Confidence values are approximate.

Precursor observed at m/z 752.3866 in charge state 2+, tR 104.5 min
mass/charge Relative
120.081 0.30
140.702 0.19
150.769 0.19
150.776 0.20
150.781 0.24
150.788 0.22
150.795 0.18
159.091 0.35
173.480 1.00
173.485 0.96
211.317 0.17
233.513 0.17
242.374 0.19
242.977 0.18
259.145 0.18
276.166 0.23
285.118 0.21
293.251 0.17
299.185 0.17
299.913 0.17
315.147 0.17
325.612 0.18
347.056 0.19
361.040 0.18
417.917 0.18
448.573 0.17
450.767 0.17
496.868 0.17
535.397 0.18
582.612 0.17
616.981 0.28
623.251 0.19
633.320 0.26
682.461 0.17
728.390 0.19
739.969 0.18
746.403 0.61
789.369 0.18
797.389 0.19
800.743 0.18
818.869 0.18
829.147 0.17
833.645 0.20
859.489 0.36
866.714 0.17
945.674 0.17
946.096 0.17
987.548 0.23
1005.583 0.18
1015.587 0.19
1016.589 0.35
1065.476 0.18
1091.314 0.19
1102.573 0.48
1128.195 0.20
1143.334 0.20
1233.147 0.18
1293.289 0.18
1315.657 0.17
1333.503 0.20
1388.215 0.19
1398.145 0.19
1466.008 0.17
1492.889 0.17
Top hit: TGGSVDQLLEEVTR 90%
Chemical formula: C62H106N18O25
Theoretical neutral mass: 1502.7577 Da
Intensity explained: 17%
Protein: Uncharacterized protein (CHLRE_10g452450v5, A0A2K3DB95)
Taxon: Chlamydomonas reinhardtii
Order not shown by the fragments: T1-V5, E10-V12, T13-R14
Peak assignments:
276.166 y2
633.320 y5
746.403 y6
859.489 y7
987.548 y8
1102.573 y9
728.390 y6-H2O
285.118 b4-H2O

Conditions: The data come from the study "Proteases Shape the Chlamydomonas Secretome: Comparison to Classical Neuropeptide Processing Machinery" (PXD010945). Sample: Chlamydomonas reinhardtii. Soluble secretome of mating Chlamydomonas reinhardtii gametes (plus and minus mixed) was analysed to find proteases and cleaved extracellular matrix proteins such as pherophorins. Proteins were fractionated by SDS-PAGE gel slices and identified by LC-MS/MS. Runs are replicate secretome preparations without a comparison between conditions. Sample conditions: material: soluble secretome of mating gametes; extract: SDS-PAGE gel slice, tryptic digest. Proteins were proteolysed with trypsin. Measured on Orbitrap Fusion (HCD).